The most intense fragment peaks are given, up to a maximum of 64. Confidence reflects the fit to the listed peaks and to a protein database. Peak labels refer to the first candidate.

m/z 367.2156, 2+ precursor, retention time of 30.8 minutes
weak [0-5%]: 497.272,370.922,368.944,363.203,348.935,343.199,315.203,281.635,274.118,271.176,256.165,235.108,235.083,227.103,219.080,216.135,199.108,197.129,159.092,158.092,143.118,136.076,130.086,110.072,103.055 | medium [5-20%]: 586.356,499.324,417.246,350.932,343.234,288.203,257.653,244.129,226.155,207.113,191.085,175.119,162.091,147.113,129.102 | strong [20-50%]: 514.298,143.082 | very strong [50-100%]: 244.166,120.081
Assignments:
- 120.081: immonium F
- 244.166: y2+
- 207.113: a2+
- 586.356: y6+
- 129.102: y1-H2O+
- 244.129: internal-SGV
- 226.155: y2-H2O+
- 499.324: y5+
- 147.113: y1+
- 343.234: y3+
- 130.086: y1-NH3+
- 235.108: b2+
- 274.118: b3-H2O+
- 343.199: internal-SGVV
- 197.129: internal-VP
- 256.165: internal-GVV
Rank 1: FSGVVPK
Confidence: near certain, 99%
Mods: none
Formula: C35H56N8O9
Calculated mass: 732.4170 Da
Mass error: -0.5 ppm
Measured neutral mass: 732.417 Da
Residues the ladder does not order: G3-V4

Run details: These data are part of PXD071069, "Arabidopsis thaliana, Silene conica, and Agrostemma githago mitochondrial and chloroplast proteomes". Experimental condition: organism: Arabidopsis thaliana; strain: Col-0; material: purified chloroplasts from rosette leaves; time: about 9 weeks after sowing; medium: potting mix, short day (10 h light); extract: PreOmics iST lysis, S-trap tryptic digest. The digestion used trypsin. The instrument was Q Exactive HF, and the fragmentation method was HCD.